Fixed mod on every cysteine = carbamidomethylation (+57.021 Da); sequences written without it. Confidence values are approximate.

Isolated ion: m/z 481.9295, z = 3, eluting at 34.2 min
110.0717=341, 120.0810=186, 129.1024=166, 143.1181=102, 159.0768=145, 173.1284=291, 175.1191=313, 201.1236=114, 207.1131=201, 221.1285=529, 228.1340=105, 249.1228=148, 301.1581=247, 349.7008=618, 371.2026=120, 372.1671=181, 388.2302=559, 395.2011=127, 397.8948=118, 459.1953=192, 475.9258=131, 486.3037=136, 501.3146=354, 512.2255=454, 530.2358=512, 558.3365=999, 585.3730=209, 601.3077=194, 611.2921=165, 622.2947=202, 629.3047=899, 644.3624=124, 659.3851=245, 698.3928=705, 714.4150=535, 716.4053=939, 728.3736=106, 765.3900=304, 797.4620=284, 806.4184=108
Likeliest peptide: SFHSAVVGTGLNVR [0.99]
Calculated monoisotopic mass: 1442.7630 Da
Mass error: +2.5 ppm
Intensity explained: 73%
Cleavages seen: 10 of 13
From protein: Lipase member H (LIPH, Q8WWY8)
Species: Homo sapiens
Observed mass: 1442.767 Da
Assigned peaks:
- 110.07: Imm-H
- 120.08: Imm-F
- 159.08: int. SA
- 175.12: y1
- 207.11: a2
- 228.13: int. LN
- 349.70: y7-H2O²⁺
- 371.20: y3-NH3
- 372.17: b3
- 388.23: y3
- 395.20: int. HSAV
- 459.20: b4
- 475.93: prec-H2O³⁺
- 501.31: y4
- 512.23: b5-H2O
- 530.24: b5
- 558.34: y5
- 601.31: a6
- 611.29: b6-H2O
- 629.30: b6
- 659.39: y6
- 698.39: y7-H2O
- 716.41: y7
- 728.37: b7
- 797.46: y8-H2O

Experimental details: The sample was taken from Homo sapiens. The spectra were recorded with HCD fragmentation.